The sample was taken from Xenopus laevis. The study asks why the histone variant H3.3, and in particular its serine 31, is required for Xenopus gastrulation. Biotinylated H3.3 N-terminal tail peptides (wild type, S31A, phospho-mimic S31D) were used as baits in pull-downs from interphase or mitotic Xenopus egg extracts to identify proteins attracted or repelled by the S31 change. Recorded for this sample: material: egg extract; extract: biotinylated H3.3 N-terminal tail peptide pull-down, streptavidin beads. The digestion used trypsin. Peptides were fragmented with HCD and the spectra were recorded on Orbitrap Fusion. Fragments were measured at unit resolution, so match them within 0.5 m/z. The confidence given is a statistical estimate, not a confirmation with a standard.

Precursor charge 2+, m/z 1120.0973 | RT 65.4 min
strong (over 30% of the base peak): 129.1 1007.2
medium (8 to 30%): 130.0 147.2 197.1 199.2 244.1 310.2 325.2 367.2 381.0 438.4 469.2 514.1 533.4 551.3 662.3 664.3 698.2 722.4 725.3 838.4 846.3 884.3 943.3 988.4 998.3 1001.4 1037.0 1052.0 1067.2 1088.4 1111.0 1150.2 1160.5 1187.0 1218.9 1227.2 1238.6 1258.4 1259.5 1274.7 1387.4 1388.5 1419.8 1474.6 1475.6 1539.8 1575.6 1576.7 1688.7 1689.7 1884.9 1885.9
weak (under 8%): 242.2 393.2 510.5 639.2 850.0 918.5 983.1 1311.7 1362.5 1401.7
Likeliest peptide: LIKPVLTSEAADYISQEYAK, 0.99
Chemical formula: C102H163N23O33 | Monoisotopic mass: 2238.1784 Da | Mass error: +0.8 ppm | Explained intensity: 56% | Backbone bonds with an ion: 12 of 19 | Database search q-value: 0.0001 | Protein match: Maternal DNA replication licensing factor mcm3 (mmcm3, P49739) | Location: 577-596 | Measured neutral mass: 2238.180 Da | Residues whose order the peaks leave open: P4-V5, A10-D12, S15-E17, Y18-A19
Annotation:
* 147.2 = y1
* 381.0 = y3
* 725.3 = y6
* 838.4 = y7
* 1001.4 = y8
* 1258.4 = y11
* 1387.4 = y12
* 1474.6 = y13
* 1575.6 = y14
* 1688.7 = y15
* 1884.9 = y17
* 1007.2 = y18++
* 551.3 = b5
* 664.3 = b6
* 1238.6 = b12
* 1401.7 = b13
* 129.1 = y1-H2O
* 199.2 = a2
* 1111.0 = precursor-H2O++
* 1259.5 = y11 isotope
* 1388.5 = y12 isotope
* 1576.7 = y14 isotope
* 1689.7 = y15 isotope
* 1885.9 = y17 isotope